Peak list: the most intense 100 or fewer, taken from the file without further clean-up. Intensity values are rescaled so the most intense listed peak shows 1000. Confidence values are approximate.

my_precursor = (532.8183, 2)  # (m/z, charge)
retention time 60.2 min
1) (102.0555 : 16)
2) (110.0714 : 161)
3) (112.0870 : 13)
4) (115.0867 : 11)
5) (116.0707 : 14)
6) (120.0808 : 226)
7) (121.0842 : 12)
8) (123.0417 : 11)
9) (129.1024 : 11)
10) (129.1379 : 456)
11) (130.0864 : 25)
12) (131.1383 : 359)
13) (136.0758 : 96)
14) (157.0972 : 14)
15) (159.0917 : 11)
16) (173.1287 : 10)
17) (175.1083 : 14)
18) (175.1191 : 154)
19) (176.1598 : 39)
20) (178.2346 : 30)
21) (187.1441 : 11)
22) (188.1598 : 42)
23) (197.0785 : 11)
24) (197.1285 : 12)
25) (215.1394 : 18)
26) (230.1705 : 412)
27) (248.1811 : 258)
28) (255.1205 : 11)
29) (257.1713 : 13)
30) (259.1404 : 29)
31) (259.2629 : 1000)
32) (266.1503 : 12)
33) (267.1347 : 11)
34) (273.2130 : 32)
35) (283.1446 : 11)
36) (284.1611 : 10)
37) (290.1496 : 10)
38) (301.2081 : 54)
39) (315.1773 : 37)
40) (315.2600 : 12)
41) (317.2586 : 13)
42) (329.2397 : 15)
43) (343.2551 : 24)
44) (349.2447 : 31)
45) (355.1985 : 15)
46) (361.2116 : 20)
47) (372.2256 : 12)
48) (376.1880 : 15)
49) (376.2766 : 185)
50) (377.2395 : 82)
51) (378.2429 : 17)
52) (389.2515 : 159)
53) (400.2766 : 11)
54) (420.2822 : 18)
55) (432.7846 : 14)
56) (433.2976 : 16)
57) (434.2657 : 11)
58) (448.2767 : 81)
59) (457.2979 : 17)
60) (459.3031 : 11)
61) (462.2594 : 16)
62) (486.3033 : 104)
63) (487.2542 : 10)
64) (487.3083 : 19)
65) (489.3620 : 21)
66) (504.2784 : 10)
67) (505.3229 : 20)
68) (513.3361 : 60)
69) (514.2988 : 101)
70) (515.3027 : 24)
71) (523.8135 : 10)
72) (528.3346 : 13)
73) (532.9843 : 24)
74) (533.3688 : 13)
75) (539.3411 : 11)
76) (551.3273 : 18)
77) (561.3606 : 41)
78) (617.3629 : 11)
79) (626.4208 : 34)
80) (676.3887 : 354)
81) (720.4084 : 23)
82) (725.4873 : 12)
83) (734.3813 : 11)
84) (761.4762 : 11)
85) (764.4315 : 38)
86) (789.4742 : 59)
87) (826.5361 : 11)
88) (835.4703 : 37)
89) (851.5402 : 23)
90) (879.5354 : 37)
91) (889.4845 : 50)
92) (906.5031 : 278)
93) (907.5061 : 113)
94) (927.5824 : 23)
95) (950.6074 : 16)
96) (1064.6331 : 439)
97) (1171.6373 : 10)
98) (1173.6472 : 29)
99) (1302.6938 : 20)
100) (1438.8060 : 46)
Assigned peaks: 175.12 y1, 389.25 y3, 504.28 y4, 617.36 y5, 764.43 y6, 301.21 b1, 448.28 b2, 561.36 b3, 676.39 b4, 789.47 b5, 259.14 y2-NH3, 372.23 y3-NH3, 487.25 y4-NH3, 273.21 a1, 420.28 a2, 761.48 a5, 523.81 parent-H2O^2, 1064.63 parent, 376.19 int FID, 112.09 imm(R-NH3), 120.08 imm(F), 230.17 whole tag, 129.14 tag reporter, 131.14 tag reporter, 121.08 imm(F) isotope
Best hit: [TMT6plex]-AFIDLTR
Estimated probability: 0.99
Competing matches: nothing close
Theoretical neutral mass: 1063.6229 Da
Precursor mass error: -0.8 ppm
Matched intensity: 45%
Bonds covered: 6 of 6
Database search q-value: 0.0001
Protein match: Uncharacterized HTH-type transcriptional regulator YwqM (ywqM, P96725)
Observed mass: 1063.622 Da

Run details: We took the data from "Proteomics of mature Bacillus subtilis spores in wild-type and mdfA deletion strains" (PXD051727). The sample is from Bacillus subtilis PY79. Recorded for this sample: strain: PY79; material: mature spores; extract: high pH reversed-phase peptide fraction; fraction: 6. The protease here was trypsin. What were the spectra measured on? Orbitrap Fusion.